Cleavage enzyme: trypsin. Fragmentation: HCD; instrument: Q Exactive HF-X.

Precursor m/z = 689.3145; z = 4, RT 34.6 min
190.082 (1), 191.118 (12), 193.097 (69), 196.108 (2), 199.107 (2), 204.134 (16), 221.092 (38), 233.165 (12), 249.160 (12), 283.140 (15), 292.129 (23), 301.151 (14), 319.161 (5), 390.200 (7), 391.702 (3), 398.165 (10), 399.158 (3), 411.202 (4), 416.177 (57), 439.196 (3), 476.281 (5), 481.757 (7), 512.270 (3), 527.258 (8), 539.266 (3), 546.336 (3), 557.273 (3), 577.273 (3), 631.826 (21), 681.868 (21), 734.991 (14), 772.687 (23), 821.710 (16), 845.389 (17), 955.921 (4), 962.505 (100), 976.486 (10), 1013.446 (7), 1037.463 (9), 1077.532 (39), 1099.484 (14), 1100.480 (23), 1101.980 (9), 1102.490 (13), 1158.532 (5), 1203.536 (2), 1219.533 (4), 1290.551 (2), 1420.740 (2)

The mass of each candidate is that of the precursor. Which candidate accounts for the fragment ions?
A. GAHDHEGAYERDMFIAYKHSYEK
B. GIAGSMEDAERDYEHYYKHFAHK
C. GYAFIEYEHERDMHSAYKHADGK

C fits best. Matching the b and y ions to the spectrum gives 2 for A, 0 for B and 16 for C.

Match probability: 99%
Fragment matches:
193.10: a2
204.13: y2
221.09: b2
292.13: b3
301.15: y3-H2O
319.16: y3
390.20: y4
411.20: a4
439.20: b4
527.26: y5
557.27: y10++
734.99: y18+++
772.69: y19+++
821.71: y20+++
845.39: y21+++
976.49: y9
1037.46: y17++
1101.98: y18++
1102.49: y18++ 13C
1158.53: y19++